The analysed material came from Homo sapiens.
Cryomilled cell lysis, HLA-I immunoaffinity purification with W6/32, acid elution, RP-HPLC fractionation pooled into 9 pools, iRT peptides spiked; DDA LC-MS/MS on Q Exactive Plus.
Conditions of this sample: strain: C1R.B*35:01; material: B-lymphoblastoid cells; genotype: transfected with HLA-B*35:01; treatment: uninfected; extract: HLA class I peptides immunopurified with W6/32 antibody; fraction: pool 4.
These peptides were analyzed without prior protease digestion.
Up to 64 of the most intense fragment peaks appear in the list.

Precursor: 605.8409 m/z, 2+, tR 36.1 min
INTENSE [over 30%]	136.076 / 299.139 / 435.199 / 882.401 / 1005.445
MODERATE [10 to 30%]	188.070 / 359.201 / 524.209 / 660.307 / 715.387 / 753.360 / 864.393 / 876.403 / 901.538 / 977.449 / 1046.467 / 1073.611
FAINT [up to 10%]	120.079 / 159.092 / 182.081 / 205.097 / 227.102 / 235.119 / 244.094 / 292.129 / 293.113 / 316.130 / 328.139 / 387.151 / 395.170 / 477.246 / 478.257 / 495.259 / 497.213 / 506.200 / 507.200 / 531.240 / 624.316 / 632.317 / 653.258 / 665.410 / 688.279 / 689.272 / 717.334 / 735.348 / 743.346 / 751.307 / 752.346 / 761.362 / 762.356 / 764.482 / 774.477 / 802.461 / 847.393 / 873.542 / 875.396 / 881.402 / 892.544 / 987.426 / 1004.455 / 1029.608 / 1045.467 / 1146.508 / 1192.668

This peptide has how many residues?
The peptide has 10 residues.

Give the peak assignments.
| m/z | ion |
|---|---|
| 136.076 | Y immonium |
| 182.081 | y(1) |
| 235.119 | b(2) |
| 292.129 | y(2)-H2O |
| 293.113 | y(2)-NH3 |
| 665.410 | int(PVRVNV) |
| 873.542 | a(8) |
| 901.538 | b(8) |
| 1073.611 | y(9) |

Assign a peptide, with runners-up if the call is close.
* HPVRVNVVQY | confident, 99%

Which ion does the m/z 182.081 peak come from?
The ion observed at m/z 182.081 is y(1). It represents the last residue (Y), charge 1+.

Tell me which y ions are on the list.
y1 and y9.

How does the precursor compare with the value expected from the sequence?
m/z (calc) = 605.8382; error = +4.5 ppm.

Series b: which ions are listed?
b2 and b8.